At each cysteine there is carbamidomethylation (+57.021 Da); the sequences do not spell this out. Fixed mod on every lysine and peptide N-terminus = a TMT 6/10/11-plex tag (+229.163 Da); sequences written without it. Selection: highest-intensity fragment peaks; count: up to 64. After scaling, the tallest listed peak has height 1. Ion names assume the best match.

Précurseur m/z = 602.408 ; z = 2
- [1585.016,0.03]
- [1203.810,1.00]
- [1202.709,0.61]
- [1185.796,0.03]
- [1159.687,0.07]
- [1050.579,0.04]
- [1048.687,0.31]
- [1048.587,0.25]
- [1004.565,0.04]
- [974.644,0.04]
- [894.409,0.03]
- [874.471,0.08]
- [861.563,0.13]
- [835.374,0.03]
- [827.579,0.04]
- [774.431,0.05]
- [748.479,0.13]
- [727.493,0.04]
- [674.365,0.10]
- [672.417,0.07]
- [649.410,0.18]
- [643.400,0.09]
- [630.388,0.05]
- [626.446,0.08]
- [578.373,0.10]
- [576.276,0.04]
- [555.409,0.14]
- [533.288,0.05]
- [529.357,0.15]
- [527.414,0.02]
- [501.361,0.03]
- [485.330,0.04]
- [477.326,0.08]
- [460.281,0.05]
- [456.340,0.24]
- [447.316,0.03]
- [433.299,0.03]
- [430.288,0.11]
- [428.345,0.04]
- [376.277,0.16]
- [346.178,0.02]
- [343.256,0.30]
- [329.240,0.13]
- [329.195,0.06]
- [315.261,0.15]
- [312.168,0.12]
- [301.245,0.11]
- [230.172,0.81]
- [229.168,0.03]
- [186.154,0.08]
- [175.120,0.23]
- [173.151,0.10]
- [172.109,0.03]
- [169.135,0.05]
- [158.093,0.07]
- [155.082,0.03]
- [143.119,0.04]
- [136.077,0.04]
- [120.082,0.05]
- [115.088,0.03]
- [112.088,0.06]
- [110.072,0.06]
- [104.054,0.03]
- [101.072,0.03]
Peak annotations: 376.277: y1 +K, 477.326: y2 +T, 578.373: y3 +T, 649.410: y4 +A, 748.479: y5 +V, 861.563: y6 +L, 343.256: b1 +L, 456.340: b2 +L, 555.409: b3 +V, 626.446: b4 +A, 727.493: b5 +T, 315.261: a1, 428.345: a2, 527.414: a3, 1203.810: precursor, 230.172: cleaved tag
Interpretation: LLVATTK [very strong]
PTMs: only the fixed ones
Chemical formula: C50[13C]8H104N10[15N]2O14
Backbone bonds with an ion: 6 of 6
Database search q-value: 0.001
Source protein: Glycosyl hydrolase (H16_B2250, Q0JYZ2)
Organism: Cupriavidus necator
Observed mass: 1202.801 Da
Order not shown by the fragments: none

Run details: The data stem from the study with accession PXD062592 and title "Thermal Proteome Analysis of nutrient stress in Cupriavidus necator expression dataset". The sample material stems from Cupriavidus necator H16. Conditions of this sample: strain: H16; material: cells. Digested with trypsin. Instrument used: Q Exactive. Note that fragments of known charge are reported as if singly charged.